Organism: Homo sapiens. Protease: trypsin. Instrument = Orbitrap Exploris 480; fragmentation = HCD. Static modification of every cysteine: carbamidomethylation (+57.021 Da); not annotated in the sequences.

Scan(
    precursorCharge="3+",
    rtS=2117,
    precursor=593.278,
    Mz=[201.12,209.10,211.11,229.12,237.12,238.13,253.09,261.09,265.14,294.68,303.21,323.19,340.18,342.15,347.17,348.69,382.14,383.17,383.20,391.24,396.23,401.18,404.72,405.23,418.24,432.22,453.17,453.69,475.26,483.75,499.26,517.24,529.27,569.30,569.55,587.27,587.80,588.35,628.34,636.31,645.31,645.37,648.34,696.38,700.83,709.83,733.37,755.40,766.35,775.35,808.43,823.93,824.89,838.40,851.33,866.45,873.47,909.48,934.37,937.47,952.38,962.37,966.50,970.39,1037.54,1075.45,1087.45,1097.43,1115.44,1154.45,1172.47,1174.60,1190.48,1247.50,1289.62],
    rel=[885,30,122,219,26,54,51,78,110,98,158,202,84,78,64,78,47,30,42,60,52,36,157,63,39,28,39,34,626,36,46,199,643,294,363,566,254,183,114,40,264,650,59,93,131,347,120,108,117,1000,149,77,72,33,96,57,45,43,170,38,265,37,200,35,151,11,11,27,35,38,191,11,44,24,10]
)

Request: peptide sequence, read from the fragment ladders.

The 3+ precursor ion, m/z 593.278, has neutral mass 1776.812 Da.

y series (read from the C-terminus; start 19.018, water plus a proton):
y2 303.21: +284.19 = a mass that would fit K + R
y3 418.24: +115.03 = D
y4 475.26: +57.02 = G
y5 588.35: +113.09 = L/I
y6 645.37: +57.02 = G
y7 808.43: +163.06 = Y
y8 909.48: +101.05 = T
y9 966.50: +57.02 = G
y10 1037.54: +71.04 = A
y11 1174.60: +137.06 = H
y12 1289.62: +115.02 = D
The whole peptide (MH+) lies 488.20 above the last y ion, matching a stretch of undetermined residues

b ions read from the N-terminal end; the starting point is a proton (1.007):
b2 229.12: +228.11 = a mass that would fit D + L/I, or E + V, or M + P
b? 970.39: +741.27 = a stretch of undetermined residues
b? 1190.48: +220.09 = a mass that would fit G + Y

Across the two ladders, b 229.12 to the complement of y 1289.62: 260.09 = a mass that would fit E + M

Together the steps give {228.11}{260.09}DHAGTYGLGD{284.19}, with each open stretch written as its mass. L is written for L/I.

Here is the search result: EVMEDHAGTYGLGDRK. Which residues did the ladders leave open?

The gap of 228.11 is EV, calculated 228.111.
The gap of 260.09 is ME, calculated 260.083.
The gap of 284.19 is RK, calculated 284.196.
Peptide mass: 1776.810 Da (calculated).

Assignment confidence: 0.99
Explained peaks:
| m/z | ion |
|---|---|
| 303.21 | y2 |
| 418.24 | y3 |
| 475.26 | y4 |
| 238.13 | y4^2+ |
| 588.35 | y5 |
| 294.68 | y5^2+ |
| 645.37 | y6 |
| 323.19 | y6^2+ |
| 808.43 | y7 |
| 404.72 | y7^2+ |
| 909.48 | y8 |
| 966.50 | y9 |
| 483.75 | y9^2+ |
| 1037.54 | y10 |
| 1174.60 | y11 |
| 587.80 | y11^2+ |
| 1289.62 | y12 |
| 645.31 | y12^2+ |
| 709.83 | y13^2+ |
| 775.35 | y14^2+ |
| 517.24 | y14^3+ |
| 824.89 | y15^2+ |
| 229.12 | b2 |
| 970.39 | b9 |
| 1190.48 | b11 |
| 628.34 | y6-17 |
| 636.31 | y12-18^2+ |
| 700.83 | y13-18^2+ |
| 766.35 | y14-18^2+ |
| 211.11 | b2-18 |
| 342.15 | b3-18 |
| 851.33 | b8-18 |
| 952.38 | b9-18 |
| 1115.44 | b10-18 |
| 1172.47 | b11-18 |
| 201.12 | a2 |
| 587.27 | parent-18^3+ |
| 209.10 | internal-HA |
| 253.09 | internal-DH |
| 261.09 | internal-ME |
| 382.14 | internal-EDH |
| 453.17 | internal-EDHA |